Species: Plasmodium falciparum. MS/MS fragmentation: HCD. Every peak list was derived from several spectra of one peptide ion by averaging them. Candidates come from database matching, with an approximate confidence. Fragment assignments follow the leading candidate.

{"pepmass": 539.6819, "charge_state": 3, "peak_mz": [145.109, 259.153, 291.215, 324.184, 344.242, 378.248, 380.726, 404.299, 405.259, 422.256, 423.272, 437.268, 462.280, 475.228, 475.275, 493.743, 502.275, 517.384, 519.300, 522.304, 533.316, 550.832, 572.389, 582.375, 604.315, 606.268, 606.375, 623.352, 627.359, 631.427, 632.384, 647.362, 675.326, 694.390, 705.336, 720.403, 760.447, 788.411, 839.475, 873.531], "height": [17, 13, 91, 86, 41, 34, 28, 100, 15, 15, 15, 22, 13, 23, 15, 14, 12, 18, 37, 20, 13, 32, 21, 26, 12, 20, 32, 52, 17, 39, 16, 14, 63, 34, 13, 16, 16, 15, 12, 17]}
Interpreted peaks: tag ion = 145.11 | y1 = 291.22 | b3++ = 324.18 | b4++ = 380.73 | y2 = 404.30 | b5++ = 437.27 | y3 = 517.38 | b7++ = 550.83 | y4 = 631.43 | b3 = 647.36 | b4 = 760.45 | b5 = 873.53
Likeliest peptide: [+144.1021]-DK[+144.1021]DLLINILK[+144.1021] (99%)
Molecular formula: C66[13C]9H133N16[15N]3O19; Calculated monoisotopic mass: 1616.0238 Da; Share of listed intensity explained: 43%